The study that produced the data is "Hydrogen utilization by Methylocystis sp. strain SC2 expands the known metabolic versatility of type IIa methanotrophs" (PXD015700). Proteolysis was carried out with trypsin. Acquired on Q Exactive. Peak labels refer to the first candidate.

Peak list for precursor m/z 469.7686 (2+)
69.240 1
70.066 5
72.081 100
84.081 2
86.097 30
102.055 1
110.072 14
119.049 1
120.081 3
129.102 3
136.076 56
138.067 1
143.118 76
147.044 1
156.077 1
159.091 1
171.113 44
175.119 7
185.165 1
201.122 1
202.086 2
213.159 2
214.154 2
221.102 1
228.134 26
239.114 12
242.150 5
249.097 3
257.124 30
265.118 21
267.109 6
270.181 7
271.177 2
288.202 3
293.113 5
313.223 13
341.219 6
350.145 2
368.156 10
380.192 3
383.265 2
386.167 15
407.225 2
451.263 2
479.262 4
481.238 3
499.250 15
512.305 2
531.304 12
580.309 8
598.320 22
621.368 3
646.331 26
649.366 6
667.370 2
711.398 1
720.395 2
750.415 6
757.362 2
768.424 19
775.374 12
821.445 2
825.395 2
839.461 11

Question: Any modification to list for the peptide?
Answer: No, there is none to report.

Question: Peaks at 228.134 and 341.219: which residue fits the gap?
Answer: A difference of 113.085 is observed; it matches leucine or isoleucine (L/I), residue mass 113.084.

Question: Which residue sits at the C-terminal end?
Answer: Threonine, written T.

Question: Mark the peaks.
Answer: 257.124 -> y2, 386.167 -> y3, 499.250 -> y4, 598.320 -> y5, 711.398 -> y6, 768.424 -> y7, 839.461 -> y8, 171.113 -> b2, 228.134 -> b3, 341.219 -> b4, 102.055 -> y1-H2O, 239.114 -> y2-H2O, 368.156 -> y3-H2O, 481.238 -> y4-H2O, 580.309 -> y5-H2O, 750.415 -> y7-H2O, 821.445 -> y8-H2O, 143.118 -> a2, 313.223 -> a4, 185.165 -> internal IV-CO, 213.159 -> internal IV, 242.150 -> internal AGI, 249.097 -> internal EH-H2O, 267.109 -> internal EH, 270.181 -> internal GIV, 380.192 -> internal IEH, 383.265 -> internal GIVI, 479.262 -> internal VIEH, 72.081 -> imm(V), 86.097 -> imm(L/I), 110.072 -> imm(H)

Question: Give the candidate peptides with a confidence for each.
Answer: VAGIVIEHT (0.99)

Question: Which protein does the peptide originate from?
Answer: DUF47 domain-containing protein (F7D13_00785, A0ABX6ECK9, Methylocystis rosea), residues 206 to 214 (not unique: other genes encoding it, 1).

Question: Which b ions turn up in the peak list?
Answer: b2, b3 and b4.